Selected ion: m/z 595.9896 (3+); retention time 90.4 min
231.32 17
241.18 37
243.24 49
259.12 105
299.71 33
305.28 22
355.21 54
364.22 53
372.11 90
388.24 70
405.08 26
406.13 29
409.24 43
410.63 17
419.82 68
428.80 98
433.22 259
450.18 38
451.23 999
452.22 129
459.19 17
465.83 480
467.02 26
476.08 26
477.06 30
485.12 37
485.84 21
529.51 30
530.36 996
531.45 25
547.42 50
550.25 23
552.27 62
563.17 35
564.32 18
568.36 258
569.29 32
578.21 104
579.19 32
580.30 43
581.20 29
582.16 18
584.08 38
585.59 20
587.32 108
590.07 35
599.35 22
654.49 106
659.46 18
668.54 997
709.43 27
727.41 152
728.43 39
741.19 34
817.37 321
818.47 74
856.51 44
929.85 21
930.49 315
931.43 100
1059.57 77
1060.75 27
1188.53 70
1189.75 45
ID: [TMTpro]-ADYYLEEFK[TMTpro]
Confidence: 99%
PTMs: a TMTpro tag on the N-terminus and a TMTpro tag on K9
Calculated monoisotopic mass: 1784.9482 Da
Share of listed intensity explained: 74%
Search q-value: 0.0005
Source protein: Protein-L-isoaspartate O-methyltransferase domain-containing protein 2 (Pcmtd2, Q8BHD8)
Residues the ladder does not order: A1-Y3
Peak labels:
mz,ion
451.23,y1
299.71,y2²⁺
727.41,y3
364.22,y3²⁺
856.51,y4
428.80,y4²⁺
654.49,b3
817.37,b4
409.24,b4²⁺
930.49,b5
465.83,b5²⁺
1059.57,b6
530.36,b6²⁺
1188.53,b7
668.54,b8²⁺
433.22,y1-H2O
709.43,y3-H2O
452.22,y1+i
728.43,y3+i
818.47,b4+i
931.43,b5+i
1060.75,b6+i

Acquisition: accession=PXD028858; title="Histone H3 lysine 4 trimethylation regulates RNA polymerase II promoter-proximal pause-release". Source organism: Mus musculus. Recorded for this sample: strain: E14 embryonic stem cells, DPY30-mAID; material: cells; extract: immunoprecipitate; mixed conditions: vehicle (DMSO) 0 h and auxin 8 h; anti-RNA polymerase II and IgG control pull-downs. Protein digestion was performed with trypsin. MS2 spectra: CID, acquired on Orbitrap Fusion Lumos. Fragment masses are of low resolution, good to about 0.5 m/z.